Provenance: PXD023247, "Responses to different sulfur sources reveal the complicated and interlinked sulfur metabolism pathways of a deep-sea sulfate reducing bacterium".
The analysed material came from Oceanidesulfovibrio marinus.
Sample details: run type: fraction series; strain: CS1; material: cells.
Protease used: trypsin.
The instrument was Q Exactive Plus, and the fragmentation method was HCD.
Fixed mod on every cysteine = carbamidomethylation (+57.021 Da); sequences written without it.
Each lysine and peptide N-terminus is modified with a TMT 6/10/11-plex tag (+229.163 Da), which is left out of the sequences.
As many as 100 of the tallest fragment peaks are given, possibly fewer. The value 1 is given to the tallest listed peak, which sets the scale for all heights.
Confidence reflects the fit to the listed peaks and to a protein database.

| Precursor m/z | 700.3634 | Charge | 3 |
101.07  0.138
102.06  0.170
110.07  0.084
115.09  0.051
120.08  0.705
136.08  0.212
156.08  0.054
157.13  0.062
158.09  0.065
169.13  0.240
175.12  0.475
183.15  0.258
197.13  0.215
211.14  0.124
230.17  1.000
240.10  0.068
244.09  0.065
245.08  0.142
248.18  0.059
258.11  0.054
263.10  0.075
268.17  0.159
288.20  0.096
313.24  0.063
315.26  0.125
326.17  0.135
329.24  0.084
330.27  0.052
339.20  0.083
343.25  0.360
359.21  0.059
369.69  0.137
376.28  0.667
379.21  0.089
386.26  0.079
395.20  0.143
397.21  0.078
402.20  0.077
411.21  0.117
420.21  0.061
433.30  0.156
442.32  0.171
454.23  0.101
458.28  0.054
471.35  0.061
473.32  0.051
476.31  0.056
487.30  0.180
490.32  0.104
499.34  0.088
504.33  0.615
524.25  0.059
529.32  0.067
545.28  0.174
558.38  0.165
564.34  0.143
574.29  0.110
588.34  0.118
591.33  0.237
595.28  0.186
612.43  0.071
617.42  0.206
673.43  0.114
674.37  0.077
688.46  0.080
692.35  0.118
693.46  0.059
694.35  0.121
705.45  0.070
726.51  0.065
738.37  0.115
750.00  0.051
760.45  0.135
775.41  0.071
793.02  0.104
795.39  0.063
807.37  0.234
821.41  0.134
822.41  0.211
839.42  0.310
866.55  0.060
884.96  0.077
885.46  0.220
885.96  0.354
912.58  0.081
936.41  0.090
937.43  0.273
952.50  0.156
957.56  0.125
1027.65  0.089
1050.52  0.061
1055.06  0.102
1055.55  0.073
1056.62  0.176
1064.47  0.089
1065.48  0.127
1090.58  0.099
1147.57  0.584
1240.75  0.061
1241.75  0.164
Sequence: VFDM(ox)TLPLDQVAEGYR
Confidence: near certain
Close rivals: none in contention
PTMs: oxidation on M4 | Formula: C91[13C]4H148N21[15N]O29S | Precursor error: +3.6 ppm | Explained intensity: 40% | Cleavages seen: 14 of 15 | Observed mass: 2098.068 Da | Residues whose order the peaks leave open: G14-Y15
Identified fragments:
m/z 175.12: y1
m/z 395.20: y3
m/z 524.25: y4
m/z 595.28: y5
m/z 694.35: y6
m/z 822.41: y7
m/z 937.43: y8
m/z 1050.52: y9
m/z 1147.57: y10
m/z 574.29: y10^2+
m/z 329.24: b1
m/z 476.31: b2
m/z 591.33: b3
m/z 738.37: b4
m/z 839.42: b5
m/z 952.50: b6
m/z 158.09: y1-17
m/z 674.37: b4-64
m/z 775.41: b5-64
m/z 821.41: b5-18
m/z 240.10: internal-AEG-18
m/z 258.11: internal-AEG
m/z 326.17: internal-PLD
m/z 454.23: internal-PLDQ
m/z 101.07: Q immonium
m/z 102.06: E immonium
m/z 120.08: F immonium
m/z 136.08: Y immonium
m/z 230.17: whole tag
Probably co-isolated: EGEFDEQFSLKPVAAALQK [z=4] - y1 376.28, y2 504.33, b3 545.28, y3 617.42, y4 688.46, b4 692.35, b5 807.37, b6 936.41, b7 1064.47